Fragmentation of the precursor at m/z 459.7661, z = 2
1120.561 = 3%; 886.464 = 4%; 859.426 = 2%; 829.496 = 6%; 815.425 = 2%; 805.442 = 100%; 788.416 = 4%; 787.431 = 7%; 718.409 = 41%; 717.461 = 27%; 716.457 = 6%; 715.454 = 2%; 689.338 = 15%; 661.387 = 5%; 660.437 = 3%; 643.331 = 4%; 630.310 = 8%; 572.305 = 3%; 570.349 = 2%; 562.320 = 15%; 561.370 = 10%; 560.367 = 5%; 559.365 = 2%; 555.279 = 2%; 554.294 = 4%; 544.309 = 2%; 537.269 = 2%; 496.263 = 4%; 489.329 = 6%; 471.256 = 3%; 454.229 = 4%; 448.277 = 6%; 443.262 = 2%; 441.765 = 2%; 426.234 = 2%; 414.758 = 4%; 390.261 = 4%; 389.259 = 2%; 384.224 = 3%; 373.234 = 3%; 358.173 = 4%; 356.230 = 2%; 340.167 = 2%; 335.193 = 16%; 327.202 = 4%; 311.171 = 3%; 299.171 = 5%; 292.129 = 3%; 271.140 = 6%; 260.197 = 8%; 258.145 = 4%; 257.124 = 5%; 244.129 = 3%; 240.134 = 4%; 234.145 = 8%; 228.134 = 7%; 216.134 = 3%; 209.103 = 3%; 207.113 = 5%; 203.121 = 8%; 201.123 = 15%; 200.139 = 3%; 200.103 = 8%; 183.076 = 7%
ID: ISGVNLTSK
Match confidence: near certain
Mods: none | Error: -0.6 ppm | Intensity explained: 57% | Bond coverage: 7 of 8 | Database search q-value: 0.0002 | Source protein: COPII coat assembly protein SEC16 (SEC16, P48415) | Taxon: Saccharomyces cerevisiae | Neutral mass: 917.518 Da | Stretches of unproven order: S8-K9
Matched peaks:
1120.561 = 3% unknown; 886.464 = 4% unknown; 859.426 = 2% unknown; 829.496 = 6% unknown; 815.425 = 2% unknown; 805.442 = 100% y8; 788.416 = 4% y8-NH3; 787.431 = 7% y8-H2O; 718.409 = 41% y7; 717.461 = 27% unknown; 716.457 = 6% unknown; 715.454 = 2% unknown; 689.338 = 15% unknown; 661.387 = 5% y6; 660.437 = 3% unknown; 643.331 = 4% unknown; 630.310 = 8% unknown; 572.305 = 3% unknown; 570.349 = 2% unknown; 562.320 = 15% y5; 561.370 = 10% unknown; 560.367 = 5% unknown; 559.365 = 2% unknown; 555.279 = 2% unknown; 554.294 = 4% unknown; 544.309 = 2% y5-H2O; 537.269 = 2% unknown; 496.263 = 4% unknown; 489.329 = 6% unknown; 471.256 = 3% b5; 454.229 = 4% b5-NH3; 448.277 = 6% y4; 443.262 = 2% a5; 441.765 = 2% unknown; 426.234 = 2% unknown; 414.758 = 4% unknown; 390.261 = 4% unknown; 389.259 = 2% unknown; 384.224 = 3% int GVNL; 373.234 = 3% unknown; 358.173 = 4% int SGVN; 356.230 = 2% unknown; 340.167 = 2% unknown; 335.193 = 16% y3; 327.202 = 4% int VNL; 311.171 = 3% unknown; 299.171 = 5% unknown; 292.129 = 3% unknown; 271.140 = 6% int GVN; 260.197 = 8% unknown; 258.145 = 4% b3; 257.124 = 5% unknown; 244.129 = 3% int SGV; 240.134 = 4% b3-H2O; 234.145 = 8% y2; 228.134 = 7% int NL; 216.134 = 3% y2-H2O; 209.103 = 3% unknown; 207.113 = 5% unknown; 203.121 = 8% unknown; 201.123 = 15% b2; 200.139 = 3% int NL-CO; 200.103 = 8% unknown; 183.076 = 7% unknown

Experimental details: The sample is from Saccharomyces cerevisiae. Conditions of this sample: material: affinity pull-down eluate. The digest was prepared with trypsin. The peptides were measured on Orbitrap Fusion Lumos. The software merged each recognised isotope cluster into one peak at charge 1.